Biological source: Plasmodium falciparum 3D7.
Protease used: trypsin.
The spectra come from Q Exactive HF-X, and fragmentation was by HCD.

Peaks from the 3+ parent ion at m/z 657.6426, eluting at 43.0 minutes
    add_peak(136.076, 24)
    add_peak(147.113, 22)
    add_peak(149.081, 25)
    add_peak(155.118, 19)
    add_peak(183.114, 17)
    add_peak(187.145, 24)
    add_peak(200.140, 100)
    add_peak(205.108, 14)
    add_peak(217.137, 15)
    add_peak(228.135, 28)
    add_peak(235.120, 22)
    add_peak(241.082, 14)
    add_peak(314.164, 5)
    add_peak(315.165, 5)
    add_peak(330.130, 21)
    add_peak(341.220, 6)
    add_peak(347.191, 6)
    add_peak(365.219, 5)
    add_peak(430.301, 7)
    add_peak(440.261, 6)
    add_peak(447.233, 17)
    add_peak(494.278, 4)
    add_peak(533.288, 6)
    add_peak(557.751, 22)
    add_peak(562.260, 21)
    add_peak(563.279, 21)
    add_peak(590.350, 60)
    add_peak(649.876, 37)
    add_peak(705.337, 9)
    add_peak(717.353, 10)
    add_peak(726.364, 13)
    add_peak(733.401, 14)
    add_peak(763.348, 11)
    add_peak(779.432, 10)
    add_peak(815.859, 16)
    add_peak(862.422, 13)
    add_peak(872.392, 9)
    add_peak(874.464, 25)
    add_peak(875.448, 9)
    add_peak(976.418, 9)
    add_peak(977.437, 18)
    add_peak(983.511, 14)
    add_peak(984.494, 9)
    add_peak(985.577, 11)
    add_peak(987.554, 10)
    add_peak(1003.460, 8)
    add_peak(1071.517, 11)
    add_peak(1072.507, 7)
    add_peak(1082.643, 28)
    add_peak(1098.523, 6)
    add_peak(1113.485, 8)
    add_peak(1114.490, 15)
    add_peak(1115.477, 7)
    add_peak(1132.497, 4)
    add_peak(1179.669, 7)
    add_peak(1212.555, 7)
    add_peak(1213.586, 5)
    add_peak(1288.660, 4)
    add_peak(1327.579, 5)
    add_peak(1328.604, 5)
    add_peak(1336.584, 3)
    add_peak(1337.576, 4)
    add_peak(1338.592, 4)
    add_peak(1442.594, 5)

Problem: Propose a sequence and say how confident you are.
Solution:
#1 NIISTDDNDSYLSEEKK, probability 99%

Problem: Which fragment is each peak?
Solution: imm Y = 136.076, y1 = 147.113, a2 = 200.140, b2 = 228.135, b3 = 341.220, y4 = 533.288, y6 = 733.401, y13-H2O 2+ = 763.348, y14 2+ = 815.859, y15 2+ = 872.392, y8 = 983.511, y9 = 1098.523, y10 = 1212.555, y11 = 1327.579, y12 = 1442.594

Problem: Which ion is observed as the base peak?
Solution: At m/z 200.140: a2, corresponding to the first 2 residues (NI), charge 1+, minus CO.

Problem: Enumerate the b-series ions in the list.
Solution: b2 and b3.